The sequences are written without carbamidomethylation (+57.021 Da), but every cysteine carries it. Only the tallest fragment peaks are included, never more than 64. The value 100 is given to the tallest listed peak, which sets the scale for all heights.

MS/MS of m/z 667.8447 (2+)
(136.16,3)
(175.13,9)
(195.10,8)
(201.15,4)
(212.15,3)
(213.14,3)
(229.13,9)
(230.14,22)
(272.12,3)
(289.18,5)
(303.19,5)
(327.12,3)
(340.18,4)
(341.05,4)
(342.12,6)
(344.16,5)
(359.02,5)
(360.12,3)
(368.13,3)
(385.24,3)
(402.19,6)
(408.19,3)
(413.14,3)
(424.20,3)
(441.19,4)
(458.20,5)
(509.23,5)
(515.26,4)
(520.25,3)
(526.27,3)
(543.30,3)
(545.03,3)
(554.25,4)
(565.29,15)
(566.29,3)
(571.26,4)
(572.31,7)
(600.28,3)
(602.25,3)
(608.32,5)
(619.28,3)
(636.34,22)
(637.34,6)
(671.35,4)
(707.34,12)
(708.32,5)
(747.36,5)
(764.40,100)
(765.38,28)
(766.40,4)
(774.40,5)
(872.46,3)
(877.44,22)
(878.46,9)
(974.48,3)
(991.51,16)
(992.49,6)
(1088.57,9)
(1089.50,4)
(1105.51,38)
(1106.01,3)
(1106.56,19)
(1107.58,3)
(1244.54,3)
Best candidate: TQNNLGAAYINR
How sure: secure
Other candidates: none
Calculated mass: 1333.6739 Da | Precursor error: +0.7 ppm | Share of listed intensity explained: 74% | Backbone bonds with an ion: 10 of 11 | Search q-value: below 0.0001 | Source protein: TPR repeat (Tery_2481, Q111Y5) | Observed mass: 1333.675 Da
Peak assignments: 136.16 = Y immonium; 175.13 = y1; 212.15 = b2-H2O; 230.14 = b2; 272.12 = y2-NH3; 289.18 = y2; 327.12 = b3-NH3; 344.16 = b3; 385.24 = y3-NH3; 402.19 = y3; 441.19 = b4-NH3; 458.20 = b4; 543.30 = a5; 554.25 = b5-NH3; 565.29 = y4; 566.29 = y4 isotope; 571.26 = b5; 600.28 = a6; 619.28 = y5-NH3; 636.34 = y5; 637.34 = y5 isotope; 671.35 = a7; 707.34 = y6; 708.32 = y6 isotope; 747.36 = y7-NH3; 764.40 = y7; 765.38 = y7 isotope; 877.44 = y8; 878.46 = y8 isotope; 974.48 = y9-NH3; 991.51 = y9; 992.49 = y9 isotope; 1088.57 = y10-NH3; 1089.50 = y10-NH3 isotope; 1105.51 = y10

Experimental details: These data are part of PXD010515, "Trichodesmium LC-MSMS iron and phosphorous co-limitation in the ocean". This one is from Trichodesmium erythraeum IMS101. The peptides result from digestion with trypsin. Instrument of acquisition: Orbitrap Fusion. The fragment scans are low resolution (about ±0.5 m/z).